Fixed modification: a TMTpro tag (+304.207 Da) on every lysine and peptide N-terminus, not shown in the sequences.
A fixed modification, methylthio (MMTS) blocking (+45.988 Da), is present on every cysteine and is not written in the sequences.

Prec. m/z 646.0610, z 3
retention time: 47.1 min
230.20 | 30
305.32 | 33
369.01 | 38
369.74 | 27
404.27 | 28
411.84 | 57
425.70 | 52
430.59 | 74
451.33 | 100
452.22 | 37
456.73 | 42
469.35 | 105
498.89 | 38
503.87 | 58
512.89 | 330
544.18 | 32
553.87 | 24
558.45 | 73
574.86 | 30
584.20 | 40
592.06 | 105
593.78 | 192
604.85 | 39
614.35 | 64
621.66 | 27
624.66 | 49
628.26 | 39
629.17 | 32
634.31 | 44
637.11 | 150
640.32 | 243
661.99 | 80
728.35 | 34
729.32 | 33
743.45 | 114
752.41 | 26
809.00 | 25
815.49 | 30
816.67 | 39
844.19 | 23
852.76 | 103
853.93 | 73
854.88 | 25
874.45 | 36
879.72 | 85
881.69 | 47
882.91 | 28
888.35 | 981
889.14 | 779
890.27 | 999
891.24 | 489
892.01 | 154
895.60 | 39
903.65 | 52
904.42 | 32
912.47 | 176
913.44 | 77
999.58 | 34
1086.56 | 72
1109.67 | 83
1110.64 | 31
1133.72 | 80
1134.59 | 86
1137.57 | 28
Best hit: KLSSPSNYK
Confidence: 0.99
Molecular formula: C69[13C]21H149N15[15N]6O24
Calculated monoisotopic mass: 1935.1611 Da
Matched intensity: 22%
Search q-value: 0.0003
Protein match: Interferon-induced protein with tetratricopeptide repeats 5 (IFIT5, Q13325)
Residues: 126-134
Residues whose order the peaks leave open: K1-L2
Identified fragments:
- b(4) 2+, 512.89
- parent-H2O 3+, 640.32
- y(5), 912.47
- b(8) 2+, 743.45
- b(3) 2+, 469.35
- y(1), 451.33
- b(7) 2+, 661.99
- y(5) isotope, 913.44
- y(7), 1086.56
- y(2), 614.35
- y(5) 2+, 456.73
- b(6) 2+, 604.85
- y(1) isotope, 452.22
- y(3), 728.35
- y(6), 999.58
- y(4), 815.49

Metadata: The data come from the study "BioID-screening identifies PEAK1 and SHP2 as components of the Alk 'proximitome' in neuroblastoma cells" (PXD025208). The sample was sourced from Homo sapiens. The sample: strain: neuroblastoma cell line expressing inducible ALK-BirA*; material: cells; extract: streptavidin pull-down of biotinylated proteins. The enzyme used for digestion was trypsin. Mass spectrometer: Orbitrap Fusion Lumos. Fragmentation method: CID. Low-resolution MS/MS; allow 0.5 m/z on fragment masses.